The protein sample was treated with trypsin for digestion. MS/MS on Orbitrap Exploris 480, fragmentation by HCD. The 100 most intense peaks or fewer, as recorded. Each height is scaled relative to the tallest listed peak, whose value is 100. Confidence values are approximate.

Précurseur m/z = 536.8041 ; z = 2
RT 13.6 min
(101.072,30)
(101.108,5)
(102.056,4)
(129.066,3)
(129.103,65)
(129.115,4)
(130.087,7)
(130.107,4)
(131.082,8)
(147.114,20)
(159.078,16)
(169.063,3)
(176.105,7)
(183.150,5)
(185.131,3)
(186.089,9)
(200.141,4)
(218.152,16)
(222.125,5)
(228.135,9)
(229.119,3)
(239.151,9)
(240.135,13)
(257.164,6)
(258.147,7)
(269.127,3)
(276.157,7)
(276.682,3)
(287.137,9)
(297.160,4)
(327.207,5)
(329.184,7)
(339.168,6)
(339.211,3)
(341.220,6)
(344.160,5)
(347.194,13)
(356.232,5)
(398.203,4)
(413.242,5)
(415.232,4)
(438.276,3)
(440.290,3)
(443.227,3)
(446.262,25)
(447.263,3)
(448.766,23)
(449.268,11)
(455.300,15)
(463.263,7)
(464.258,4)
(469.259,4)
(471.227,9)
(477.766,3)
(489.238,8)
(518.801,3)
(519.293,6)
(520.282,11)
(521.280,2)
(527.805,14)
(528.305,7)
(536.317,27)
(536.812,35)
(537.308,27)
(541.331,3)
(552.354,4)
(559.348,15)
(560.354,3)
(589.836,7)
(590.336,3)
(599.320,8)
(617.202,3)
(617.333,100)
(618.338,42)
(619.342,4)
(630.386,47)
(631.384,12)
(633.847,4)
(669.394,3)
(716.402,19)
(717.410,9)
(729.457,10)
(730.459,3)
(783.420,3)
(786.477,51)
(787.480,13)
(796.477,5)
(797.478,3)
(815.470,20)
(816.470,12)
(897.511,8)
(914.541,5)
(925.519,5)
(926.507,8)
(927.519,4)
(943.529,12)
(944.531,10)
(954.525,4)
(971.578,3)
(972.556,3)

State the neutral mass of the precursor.
M = (m/z − 1.00728) × 2 = 1071.594 Da.

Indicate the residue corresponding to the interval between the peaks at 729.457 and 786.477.
The spacing of 57.020 matches glycine (G), whose residue mass is 57.021.

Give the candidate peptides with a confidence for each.
TGQGVAIVEAK, probability 0.90

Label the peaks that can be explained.
101.072 imm(Q), 101.108 imm(K), 102.056 imm(E), 129.103 y1-H2O, 130.087 y1-NH3, 130.107 y1-H2O iso1, 131.082 a2, 147.114 y1, 159.078 b2, 200.141 y2-H2O, 218.152 y2, 228.135 internal-GVA, 269.127 b3-H2O, 287.137 b3, 329.184 y3-H2O, 341.220 internal-GVAI, 344.160 b4, 347.194 y3, 413.242 internal-AIVE, 415.232 a5, 443.227 b5, 446.262 y4, 447.263 y4 iso1, 448.766 y9-H2O++, 449.268 y9-H2O++ iso1, 477.766 y10-NH3++, 527.805 p-H2O++, 528.305 p-H2O++ iso1, 559.348 y5, 560.354 y5 iso1, 630.386 y6, 631.384 y6 iso1, 729.457 y7, 730.459 y7 iso1, 786.477 y8, 787.480 y8 iso1, 897.511 y9-NH3, 914.541 y9, 926.507 b10, 927.519 b10 iso1, 954.525 y10-NH3
Looks chimeric with: KQVVPPFEK (2+, m/z 536.32): 257.164 b2, 276.157 y2, 356.232 b3, 455.300 b4, 520.282 y4, 552.354 b5, 617.333 y5, 716.402 y6, 796.477 b7, 815.470 y7, 925.519 b8, 943.529 y8